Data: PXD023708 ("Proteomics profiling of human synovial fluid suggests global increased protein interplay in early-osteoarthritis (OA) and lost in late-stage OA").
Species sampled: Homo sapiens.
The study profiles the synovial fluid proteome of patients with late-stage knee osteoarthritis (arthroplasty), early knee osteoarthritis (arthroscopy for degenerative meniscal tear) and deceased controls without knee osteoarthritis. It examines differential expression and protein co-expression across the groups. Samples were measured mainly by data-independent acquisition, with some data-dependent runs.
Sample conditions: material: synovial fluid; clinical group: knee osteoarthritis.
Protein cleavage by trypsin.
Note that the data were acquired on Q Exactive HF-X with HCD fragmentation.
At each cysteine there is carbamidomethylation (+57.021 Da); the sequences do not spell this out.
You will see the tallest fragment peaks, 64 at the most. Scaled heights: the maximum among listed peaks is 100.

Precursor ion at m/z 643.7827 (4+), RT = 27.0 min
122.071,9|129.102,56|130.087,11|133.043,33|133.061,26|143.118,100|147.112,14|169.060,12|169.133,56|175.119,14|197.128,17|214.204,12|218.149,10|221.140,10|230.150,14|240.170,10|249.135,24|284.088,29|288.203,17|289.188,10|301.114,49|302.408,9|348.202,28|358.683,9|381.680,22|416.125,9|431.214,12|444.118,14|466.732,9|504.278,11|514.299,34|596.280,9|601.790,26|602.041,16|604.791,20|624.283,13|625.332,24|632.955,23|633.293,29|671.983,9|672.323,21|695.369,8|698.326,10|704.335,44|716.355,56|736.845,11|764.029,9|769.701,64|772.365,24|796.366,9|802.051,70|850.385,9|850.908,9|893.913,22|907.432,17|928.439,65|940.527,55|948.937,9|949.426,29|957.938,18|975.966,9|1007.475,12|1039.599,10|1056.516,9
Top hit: EGDCPVQSGKTWQDCEYKDAAK
Certainty: good
Mods: only the fixed ones
Formula: C107H162N30O40S2
Mass error: +0.4 ppm
Intensity explained: 27%
Cleavages seen: 9 of 21
Protein: Kininogen-1 (KNG1, P01042)
Protein positions: 80-101
Stretches of unproven order: E1-C4, G9-E16, Y17-D19
Identified fragments: 129.10: y1-H2O, 130.09: y1-NH3, 133.04: imm C(cam), 147.11: y1, 169.06: b2-H2O, 218.15: y2, 284.09: b3-H2O, 289.19: y3, 444.12: b4-H2O, 514.30: y5-H2O, 596.28: y15³⁺, 671.98: y17³⁺, 695.37: y6, 704.34: y18³⁺, 850.39: y14²⁺, 893.91: y15²⁺, 948.94: y16-H2O²⁺, 949.43: y16-NH3²⁺, 957.94: y16²⁺, 1007.48: y17²⁺